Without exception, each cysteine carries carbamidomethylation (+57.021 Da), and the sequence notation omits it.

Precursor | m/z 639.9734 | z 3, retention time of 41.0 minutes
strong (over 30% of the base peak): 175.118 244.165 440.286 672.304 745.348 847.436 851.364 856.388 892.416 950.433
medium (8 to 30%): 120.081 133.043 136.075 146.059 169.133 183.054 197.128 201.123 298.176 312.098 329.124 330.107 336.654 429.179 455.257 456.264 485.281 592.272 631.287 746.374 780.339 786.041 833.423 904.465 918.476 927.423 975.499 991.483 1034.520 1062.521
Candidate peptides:
- SRTPSSEFVAPSPGNNDR [0.90]
Modifications: none
Calculated mass: 1916.8977 Da
Precursor error: +0.4 ppm
Matched intensity: 29%
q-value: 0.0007
Protein: DEAD-box ATP-dependent RNA helicase 52 (RH52, Q9M2F9)
Residues: 38-55
What each peak is: 120.081 immonium F; 175.118 y1; 336.654 y6++; 672.304 y6; 745.348 b7; 856.388 y8; 892.416 b8; 927.423 y9; 991.483 b9; 1034.520 a10; 1062.521 b10

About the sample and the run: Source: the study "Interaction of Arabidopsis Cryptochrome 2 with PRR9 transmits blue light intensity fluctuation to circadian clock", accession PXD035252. The sample is from Arabidopsis thaliana. Conditions of this sample: genotype: PRR9:PRR9-GFP transgenic; material: seedlings; treatment: blue light 40 µmol m-2 s-1; time: 5 h blue light from ZT0 (ZT5); medium: MS medium with 3% sucrose; extract: GFP-Trap immunoprecipitation of PRR9-GFP, on-bead trypsin digest. Protein digestion was performed with trypsin. Run on Orbitrap Fusion Lumos, fragmented with HCD.